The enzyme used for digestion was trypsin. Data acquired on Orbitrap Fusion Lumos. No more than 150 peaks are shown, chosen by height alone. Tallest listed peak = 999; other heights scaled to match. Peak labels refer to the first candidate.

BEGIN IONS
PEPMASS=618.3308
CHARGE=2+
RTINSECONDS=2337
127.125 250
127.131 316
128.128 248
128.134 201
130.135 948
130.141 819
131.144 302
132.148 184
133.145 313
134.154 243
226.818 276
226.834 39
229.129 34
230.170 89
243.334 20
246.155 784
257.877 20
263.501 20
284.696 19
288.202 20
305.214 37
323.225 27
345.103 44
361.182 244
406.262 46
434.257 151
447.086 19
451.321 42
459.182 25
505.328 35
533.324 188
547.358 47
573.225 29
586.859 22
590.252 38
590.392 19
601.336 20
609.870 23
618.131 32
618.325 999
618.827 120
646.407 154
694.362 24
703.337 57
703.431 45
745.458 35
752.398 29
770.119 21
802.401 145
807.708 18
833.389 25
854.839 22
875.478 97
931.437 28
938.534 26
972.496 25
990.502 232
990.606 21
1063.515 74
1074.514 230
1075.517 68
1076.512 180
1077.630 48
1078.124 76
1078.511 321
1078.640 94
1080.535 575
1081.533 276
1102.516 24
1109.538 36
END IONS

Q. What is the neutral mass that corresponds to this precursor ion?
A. M = (m/z − 1.00728) × 2 = 1234.647 Da.

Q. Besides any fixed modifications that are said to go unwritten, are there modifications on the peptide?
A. Yes - a TMTpro tag on the N-terminus.

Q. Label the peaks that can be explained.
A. reporter (127.125) | reporter (127.131) | reporter (128.128) | reporter (128.134) | reporter (130.135) | reporter (130.141) | reporter (131.144) | reporter (132.148) | reporter (133.145) | reporter (134.154) | y2-NH3 (229.129) | y2 (246.155) | intact tag (305.214) | internal-GGDD (345.103) | y3 (361.182) | a1 (406.262) | b1 (434.257) | y4-NH3 (459.182) | a2 (505.328) | b2 (533.324) | y6-NH3 (573.225) | y6 (590.252) | p^2 (618.325) | p^2+i (618.827) | b3 (646.407) | y7 (703.337) | b4 (703.431) | y8 (802.401) | b6 (875.478) | b7-H2O (972.496) | b7 (990.502)

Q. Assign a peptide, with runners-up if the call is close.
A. [TMTpro]-EVIGGDDAR (firm)

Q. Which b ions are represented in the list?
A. b1, b2, b3, b4, b6 and b7.